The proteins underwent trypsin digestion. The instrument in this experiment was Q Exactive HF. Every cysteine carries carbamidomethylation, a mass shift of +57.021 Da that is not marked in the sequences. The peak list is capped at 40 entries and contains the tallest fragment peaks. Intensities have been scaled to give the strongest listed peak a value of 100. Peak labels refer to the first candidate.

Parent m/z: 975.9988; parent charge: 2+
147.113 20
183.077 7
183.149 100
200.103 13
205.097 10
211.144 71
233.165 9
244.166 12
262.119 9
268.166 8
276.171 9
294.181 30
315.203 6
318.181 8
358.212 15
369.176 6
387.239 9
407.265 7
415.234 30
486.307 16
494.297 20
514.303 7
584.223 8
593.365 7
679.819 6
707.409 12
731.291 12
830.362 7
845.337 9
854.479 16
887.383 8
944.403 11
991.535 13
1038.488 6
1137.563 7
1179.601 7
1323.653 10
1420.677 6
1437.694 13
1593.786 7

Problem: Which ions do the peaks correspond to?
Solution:
147.113 y1 +K
294.181 y2 +F
407.265 y3 +L
494.297 y4 +S
593.365 y5 +V
707.409 y6 +N
854.479 y7 +F
991.535 y8 +H
1179.601 y10 +GM
1323.653 y12 +GS
1437.694 y13 +N
1593.786 y15 +GV
211.144 b2 +PL
358.212 b3 +F
415.234 b4 +G
514.303 b5 +V
679.819 b13^2
276.171 y2-H2O
1420.677 y13-NH3
183.149 a2
387.239 a4
486.307 a5
205.097 int(FG)
262.119 int(FN)
318.181 int(LFG)

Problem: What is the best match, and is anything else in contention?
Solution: PLFGVNGSGMHFNVSLFK
Chance of being right: 99%